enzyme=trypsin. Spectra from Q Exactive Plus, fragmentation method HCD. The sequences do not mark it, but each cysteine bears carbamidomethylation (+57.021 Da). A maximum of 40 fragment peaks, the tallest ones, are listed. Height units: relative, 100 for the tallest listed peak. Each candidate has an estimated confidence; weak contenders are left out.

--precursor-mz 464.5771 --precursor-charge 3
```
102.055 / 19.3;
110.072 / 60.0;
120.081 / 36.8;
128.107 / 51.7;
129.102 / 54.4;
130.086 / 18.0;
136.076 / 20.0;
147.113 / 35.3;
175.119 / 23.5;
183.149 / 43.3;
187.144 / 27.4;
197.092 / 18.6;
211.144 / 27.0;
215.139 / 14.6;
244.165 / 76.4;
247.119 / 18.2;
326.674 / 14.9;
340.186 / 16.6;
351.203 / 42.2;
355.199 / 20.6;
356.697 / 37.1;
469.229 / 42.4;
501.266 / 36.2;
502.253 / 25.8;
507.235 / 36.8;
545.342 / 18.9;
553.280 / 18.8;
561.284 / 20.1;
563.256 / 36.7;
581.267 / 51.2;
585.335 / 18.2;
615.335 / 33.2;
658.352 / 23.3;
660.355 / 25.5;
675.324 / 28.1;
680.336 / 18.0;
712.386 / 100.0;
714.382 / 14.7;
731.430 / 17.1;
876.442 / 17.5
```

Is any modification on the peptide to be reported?
No reportable modification.

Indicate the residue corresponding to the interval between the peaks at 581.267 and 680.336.
A gap of 99.069 fits valine (V), residue mass 99.068.

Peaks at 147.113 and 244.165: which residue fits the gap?
The interval measures 97.052 and matches proline (P), residue mass 97.053.

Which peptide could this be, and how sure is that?
LGHGDTVPLEEPK (99%)

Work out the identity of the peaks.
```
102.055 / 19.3 imm E;
110.072 / 60.0 imm H;
120.081 / 36.8 none;
128.107 / 51.7 none;
129.102 / 54.4 y1-H2O;
130.086 / 18.0 y1-NH3;
136.076 / 20.0 none;
147.113 / 35.3 y1;
175.119 / 23.5 none;
183.149 / 43.3 internal-PL-CO;
187.144 / 27.4 none;
197.092 / 18.6 none;
211.144 / 27.0 internal-PL;
215.139 / 14.6 none;
244.165 / 76.4 y2;
247.119 / 18.2 none;
326.674 / 14.9 none;
340.186 / 16.6 internal-PLE;
351.203 / 42.2 none;
355.199 / 20.6 y3-H2O;
356.697 / 37.1 y6++;
469.229 / 42.4 internal-PLEE;
501.266 / 36.2 none;
502.253 / 25.8 y4;
507.235 / 36.8 none;
545.342 / 18.9 none;
553.280 / 18.8 none;
561.284 / 20.1 none;
563.256 / 36.7 b6-H2O;
581.267 / 51.2 b6;
585.335 / 18.2 none;
615.335 / 33.2 y5;
658.352 / 23.3 none;
660.355 / 25.5 none;
675.324 / 28.1 none;
680.336 / 18.0 b7;
712.386 / 100.0 y6;
714.382 / 14.7 none;
731.430 / 17.1 none;
876.442 / 17.5 none
```

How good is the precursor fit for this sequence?
We calculate m/z 464.5770, so the error is +0.2 ppm.

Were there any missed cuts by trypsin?
Zero missed sites.

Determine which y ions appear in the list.
y1, y2, y4, y5 and y6.